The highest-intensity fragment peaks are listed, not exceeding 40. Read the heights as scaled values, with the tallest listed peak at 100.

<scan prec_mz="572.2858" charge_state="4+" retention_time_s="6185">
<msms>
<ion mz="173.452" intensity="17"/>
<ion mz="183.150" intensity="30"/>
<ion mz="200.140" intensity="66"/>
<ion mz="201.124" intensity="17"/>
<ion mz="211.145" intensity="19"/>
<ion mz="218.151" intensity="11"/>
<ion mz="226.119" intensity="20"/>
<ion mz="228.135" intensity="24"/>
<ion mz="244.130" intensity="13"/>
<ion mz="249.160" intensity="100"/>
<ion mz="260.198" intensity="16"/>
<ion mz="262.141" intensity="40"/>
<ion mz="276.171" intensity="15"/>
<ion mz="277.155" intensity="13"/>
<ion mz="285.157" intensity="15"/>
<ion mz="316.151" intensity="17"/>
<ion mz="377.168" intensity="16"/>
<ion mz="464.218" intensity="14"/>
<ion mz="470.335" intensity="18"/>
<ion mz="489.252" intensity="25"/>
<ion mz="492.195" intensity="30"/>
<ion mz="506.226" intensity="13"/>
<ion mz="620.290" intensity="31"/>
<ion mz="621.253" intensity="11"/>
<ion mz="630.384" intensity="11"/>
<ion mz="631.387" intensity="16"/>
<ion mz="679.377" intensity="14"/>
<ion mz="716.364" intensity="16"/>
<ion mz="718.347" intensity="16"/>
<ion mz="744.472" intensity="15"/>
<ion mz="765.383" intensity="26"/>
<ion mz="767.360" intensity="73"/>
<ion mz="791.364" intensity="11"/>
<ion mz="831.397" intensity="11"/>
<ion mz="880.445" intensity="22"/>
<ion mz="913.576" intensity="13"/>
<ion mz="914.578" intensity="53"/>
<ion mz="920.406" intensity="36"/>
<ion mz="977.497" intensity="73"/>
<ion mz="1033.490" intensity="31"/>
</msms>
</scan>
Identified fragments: int(LP-CO) = 183.15, int(LS) = 201.12, int(LP) = 211.15, y2-H2O = 244.13, a2 = 249.16, y2 = 262.14, int(FK) = 276.17, b2 = 277.16, int(LSD) = 316.15, y3 = 377.17, y8²⁺ = 489.25, y4 = 492.20, int(FKDD) = 506.23, y5 = 620.29, int(PIFKDD) = 716.36, y6 = 767.36, y7 = 880.45, y8 = 977.50
Call: YLSDLTDKMELPIFKDDDK, good, 90%
Modifications: none
Share of listed intensity explained: 55%
Bonds covered: 8 of 18
Protein: DegT/DnrJ/EryC1/StrS aminotransferase family protein (HMPREF0397_1958, D5RFH3)
Residues: 300-318
Measured neutral mass: 2285.114 Da
Order not fixed by the main ion series: Y1-L2, S3-L11, D18-K19

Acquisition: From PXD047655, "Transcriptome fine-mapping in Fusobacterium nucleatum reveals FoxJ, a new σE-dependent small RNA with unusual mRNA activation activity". The sample was sourced from Fusobacterium nucleatum subsp. nucleatum ATCC 23726. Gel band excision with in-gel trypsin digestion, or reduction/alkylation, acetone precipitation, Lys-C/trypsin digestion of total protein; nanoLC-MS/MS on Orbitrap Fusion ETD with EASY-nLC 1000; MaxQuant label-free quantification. Proteins were proteolysed with trypsin. Recorded with HCD fragmentation (instrument: Orbitrap Fusion).